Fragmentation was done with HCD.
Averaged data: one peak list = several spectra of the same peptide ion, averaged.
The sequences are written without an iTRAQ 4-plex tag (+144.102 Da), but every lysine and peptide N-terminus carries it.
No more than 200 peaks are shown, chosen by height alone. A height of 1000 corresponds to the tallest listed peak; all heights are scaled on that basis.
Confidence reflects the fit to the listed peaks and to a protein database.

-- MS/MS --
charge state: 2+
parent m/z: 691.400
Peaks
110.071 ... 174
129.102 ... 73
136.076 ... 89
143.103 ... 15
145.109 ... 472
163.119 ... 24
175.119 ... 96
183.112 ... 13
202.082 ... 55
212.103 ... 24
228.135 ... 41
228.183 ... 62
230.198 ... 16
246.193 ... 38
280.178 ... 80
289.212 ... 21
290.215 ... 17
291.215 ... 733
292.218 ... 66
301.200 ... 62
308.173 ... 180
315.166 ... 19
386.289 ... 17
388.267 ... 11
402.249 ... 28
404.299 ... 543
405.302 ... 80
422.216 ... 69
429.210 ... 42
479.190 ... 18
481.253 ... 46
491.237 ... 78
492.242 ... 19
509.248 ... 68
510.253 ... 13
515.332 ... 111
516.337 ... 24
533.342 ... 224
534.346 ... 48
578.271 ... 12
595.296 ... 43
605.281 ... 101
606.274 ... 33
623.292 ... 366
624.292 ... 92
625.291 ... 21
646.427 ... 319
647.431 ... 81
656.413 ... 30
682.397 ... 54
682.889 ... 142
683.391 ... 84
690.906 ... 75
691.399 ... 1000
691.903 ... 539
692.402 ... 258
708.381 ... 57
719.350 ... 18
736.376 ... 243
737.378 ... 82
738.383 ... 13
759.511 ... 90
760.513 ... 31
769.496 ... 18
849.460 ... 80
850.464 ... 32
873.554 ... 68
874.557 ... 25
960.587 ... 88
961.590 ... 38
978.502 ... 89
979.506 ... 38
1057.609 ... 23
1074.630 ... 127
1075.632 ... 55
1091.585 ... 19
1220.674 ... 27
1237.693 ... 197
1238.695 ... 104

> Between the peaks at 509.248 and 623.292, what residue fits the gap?
Gap of 114.044 observed, consistent with residue mass 114.043 for asparagine (N).

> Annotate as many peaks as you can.
p²⁺ = 691.399, y1 = 291.215, y2 = 404.299, p²⁺ 13C = 691.903, intact tag = 145.109, b4 = 623.292, y4 = 646.427, p²⁺ 13C2 = 692.402, b5 = 736.376, y3 = 533.342, b1 = 308.173, p-NH3²⁺ = 682.889, y8 = 1074.630, y3-H2O = 515.332, b4-H2O = 605.281, b4 13C = 624.292, y5 = 759.511, imm Y = 136.076, b7 = 978.502, y7 = 960.587, p-NH3²⁺ 13C = 683.391, b5 13C = 737.378, y4 13C = 647.431, a1 = 280.178, b6 = 849.460, y2 13C = 405.302, b3-H2O = 491.237, b2 = 422.216, y6 = 873.554, b3 = 509.248, y1 13C = 292.218, a5 = 708.381, y8 13C = 1075.632, int(NS) = 202.082, p-H2O²⁺ = 682.397, y3 13C = 534.346, a3 = 481.253, a4 = 595.296, int(NSNI) = 429.210, int(NI) = 228.135, b7 13C = 979.506, y7 13C = 961.590, b4-H2O 13C = 606.274, b6 13C = 850.464, y5 13C = 760.513, y6 13C = 874.557, y3-H2O 13C = 516.337, y8-NH3 = 1057.609, b4 13C2 = 625.291, b8 = 1091.585, int(SNI) = 315.166, b3-H2O 13C = 492.242, b5-NH3 = 719.350, y2-H2O = 386.289, b5 13C2 = 738.383, b3 13C = 510.253

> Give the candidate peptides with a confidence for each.
YNSNILELK
Confidence: 99%

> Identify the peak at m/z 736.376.
m/z 736.376 corresponds to b5, i.e. the first 5 residues (YNSNI), charge 1+.

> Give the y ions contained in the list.
y1, y2, y3, y4, y5, y6, y7 and y8.